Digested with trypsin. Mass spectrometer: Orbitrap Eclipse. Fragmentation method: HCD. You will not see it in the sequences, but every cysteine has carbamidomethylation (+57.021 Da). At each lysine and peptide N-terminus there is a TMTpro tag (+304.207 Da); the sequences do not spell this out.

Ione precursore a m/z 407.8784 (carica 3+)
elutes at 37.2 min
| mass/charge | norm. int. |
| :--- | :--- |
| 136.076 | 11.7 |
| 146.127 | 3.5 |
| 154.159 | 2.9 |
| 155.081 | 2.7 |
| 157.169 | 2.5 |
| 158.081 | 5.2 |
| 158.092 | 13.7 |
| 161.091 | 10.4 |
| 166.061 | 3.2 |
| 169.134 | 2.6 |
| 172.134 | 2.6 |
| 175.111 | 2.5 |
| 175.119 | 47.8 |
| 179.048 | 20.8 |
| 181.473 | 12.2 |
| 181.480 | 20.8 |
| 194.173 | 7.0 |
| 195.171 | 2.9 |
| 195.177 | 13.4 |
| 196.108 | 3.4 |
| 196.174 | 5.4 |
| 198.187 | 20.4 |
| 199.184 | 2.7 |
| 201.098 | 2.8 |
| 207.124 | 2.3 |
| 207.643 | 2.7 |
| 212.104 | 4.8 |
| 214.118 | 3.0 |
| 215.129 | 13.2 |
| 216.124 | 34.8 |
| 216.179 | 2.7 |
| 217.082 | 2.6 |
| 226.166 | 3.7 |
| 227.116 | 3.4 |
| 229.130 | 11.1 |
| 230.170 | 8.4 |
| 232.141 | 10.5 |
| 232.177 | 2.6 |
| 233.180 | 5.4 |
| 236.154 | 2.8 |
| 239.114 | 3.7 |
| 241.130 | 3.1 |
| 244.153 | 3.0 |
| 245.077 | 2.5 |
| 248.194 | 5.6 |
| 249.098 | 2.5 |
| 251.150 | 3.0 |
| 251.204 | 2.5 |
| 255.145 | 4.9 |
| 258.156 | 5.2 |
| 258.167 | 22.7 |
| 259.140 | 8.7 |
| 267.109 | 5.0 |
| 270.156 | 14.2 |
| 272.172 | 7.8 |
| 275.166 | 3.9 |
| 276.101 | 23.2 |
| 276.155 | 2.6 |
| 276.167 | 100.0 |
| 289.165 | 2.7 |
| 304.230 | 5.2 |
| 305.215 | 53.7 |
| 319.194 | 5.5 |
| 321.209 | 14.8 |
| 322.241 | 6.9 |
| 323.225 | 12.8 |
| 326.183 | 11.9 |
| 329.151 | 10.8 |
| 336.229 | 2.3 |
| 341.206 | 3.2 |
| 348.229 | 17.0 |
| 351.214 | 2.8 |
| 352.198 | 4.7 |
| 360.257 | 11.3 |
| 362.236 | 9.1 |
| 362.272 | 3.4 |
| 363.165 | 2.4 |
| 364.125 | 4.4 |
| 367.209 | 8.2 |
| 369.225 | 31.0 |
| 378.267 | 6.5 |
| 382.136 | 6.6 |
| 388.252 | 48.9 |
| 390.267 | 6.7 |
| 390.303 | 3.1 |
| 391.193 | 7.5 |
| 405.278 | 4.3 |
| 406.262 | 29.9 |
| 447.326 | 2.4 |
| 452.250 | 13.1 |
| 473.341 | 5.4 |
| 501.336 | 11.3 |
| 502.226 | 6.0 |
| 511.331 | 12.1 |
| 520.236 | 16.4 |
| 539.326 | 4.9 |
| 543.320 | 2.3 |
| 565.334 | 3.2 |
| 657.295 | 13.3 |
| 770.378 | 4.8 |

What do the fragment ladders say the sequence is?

The neutral mass is 1220.613 Da for the 3+ precursor at m/z 407.8784.

The y ladder begins at 19.018 (water plus a proton) and is read from the C-terminus:
y1 175.119: +156.101 = R
y2 276.167: +101.048 = T
y3 391.193: +115.026 = D
y4 520.236: +129.043 = E
y5 657.295: +137.059 = H
y6 770.378: +113.083 = L/I
Remainder from the last y ion to MH+: 451.24 = M(+15.99) with the terminal +304.21

Here is the b series, read from the N-terminus and starting from a proton (1.007):
b1 452.250: +451.243 = M(+15.99) with the terminal +304.21
b2 565.334: +113.084 = L/I

The spectrum matches M(ox)IHEDTR, whose calculated mass is 1220.614 Da. The mass differences alone cannot distinguish L from I.

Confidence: almost certain
Labelled peaks: {"158.092": "y1-NH3", "175.119": "y1", "258.156": "y2-H2O", "259.140": "y2-NH3", "276.167": "y2", "305.215": "whole tag", "329.151": "y5^2", "364.125": "HED-H2O internal", "382.136": "HED internal", "391.193": "y3", "452.250": "b1", "501.336": "b2-CH4SO", "502.226": "y4-H2O", "520.236": "y4", "565.334": "b2", "657.295": "y5", "770.378": "y6"}